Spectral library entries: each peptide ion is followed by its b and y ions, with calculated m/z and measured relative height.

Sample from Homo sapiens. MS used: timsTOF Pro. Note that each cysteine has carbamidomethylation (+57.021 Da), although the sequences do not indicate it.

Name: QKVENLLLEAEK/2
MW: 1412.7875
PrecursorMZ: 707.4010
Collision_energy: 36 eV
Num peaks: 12
276.16 932 y(2)
476.24 580 y(4)
589.32 514 y(5)
599.31 391 b(5)
702.40 396 y(6)
712.40 474 b(6)
815.49 999 y(7)
825.48 435 b(7)
929.53 698 y(8)
1058.57 117 y(9)
1138.65 212 b(10)
1157.64 592 y(10)

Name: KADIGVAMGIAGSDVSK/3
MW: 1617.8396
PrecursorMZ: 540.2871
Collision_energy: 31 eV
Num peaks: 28
234.14 166 y(2)
315.17 59 b(3)
328.19 77 b(7)^2
332.17 63 y(7)^2
333.21 148 y(3)
422.22 113 b(9)^2
428.25 81 b(4)
448.24 166 y(4)
482.74 8 y(10)^2
485.27 74 b(5)
514.28 47 b(11)^2
518.26 47 y(11)^2
535.27 261 y(5)
584.34 538 b(6)
586.31 125 b(13)^2
592.29 639 y(6)
596.31 56 y(13)^2
655.38 498 b(7)
663.33 999 y(7)
776.41 133 y(8)
786.42 134 b(8)
833.44 509 y(9)
843.44 761 b(9)
956.52 92 b(10)
964.48 7 y(10)
1027.56 33 b(11)
1035.51 67 y(11)
1286.64 90 b(14)

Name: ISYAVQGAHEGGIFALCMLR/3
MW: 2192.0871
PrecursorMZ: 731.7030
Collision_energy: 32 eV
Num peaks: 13
435.22 431 b(4)
579.27 448 y(4)
585.78 999 b(12)^2
763.40 639 y(6)
766.38 616 y(14)^2
830.41 496 y(15)^2
879.94 999 y(16)^2
910.46 919 y(7)
915.46 607 y(17)^2
996.99 903 y(18)^2
1040.51 671 y(19)^2
1137.59 280 y(10)
1170.55 80 b(12)

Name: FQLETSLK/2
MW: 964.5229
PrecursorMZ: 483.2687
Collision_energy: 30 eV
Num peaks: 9
276.13 102 b(2)
347.23 114 y(3)
389.22 79 b(3)
448.28 219 y(4)
518.26 147 b(4)
577.32 492 y(5)
619.31 82 b(5)
690.40 999 y(6)
818.46 213 y(7)

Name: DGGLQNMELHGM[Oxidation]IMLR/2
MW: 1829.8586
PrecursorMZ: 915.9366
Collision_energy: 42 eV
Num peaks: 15
343.16 749 b(4)
419.24 999 y(3)
471.22 477 b(5)
532.33 340 y(4)
716.30 772 b(7)
736.38 233 y(6)
845.35 437 b(8)
873.44 738 y(7)
958.43 329 b(9)
1095.49 715 b(10)
1115.57 329 y(9)
1246.61 426 y(10)
1299.55 125 b(12)
1360.65 216 y(11)
1412.63 290 b(13)

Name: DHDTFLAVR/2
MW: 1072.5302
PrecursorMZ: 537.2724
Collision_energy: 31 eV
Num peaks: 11
253.09 144 b(2)
345.22 263 y(3)
368.12 301 b(3)
458.31 339 y(4)
469.17 370 b(4)
605.38 410 y(5)
616.24 452 b(5)
706.42 941 y(6)
729.32 287 b(6)
800.36 294 b(7)
821.45 999 y(7)

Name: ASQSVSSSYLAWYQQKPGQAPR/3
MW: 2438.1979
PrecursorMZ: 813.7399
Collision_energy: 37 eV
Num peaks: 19
374.17 999 b(4)
473.24 331 b(5)
528.29 840 y(5)
625.34 648 y(6)
679.85 602 y(11)^2
753.44 556 y(7)
771.91 298 y(13)^2
853.44 721 y(14)^2
881.50 443 y(8)
896.96 721 y(15)^2
940.48 589 y(16)^2
983.99 437 y(17)^2
984.98 596 b(18)^2
1009.55 304 y(9)
1010.48 265 b(10)
1033.53 648 y(18)^2
1077.04 715 y(19)^2
1172.62 152 y(10)
1358.70 596 y(11)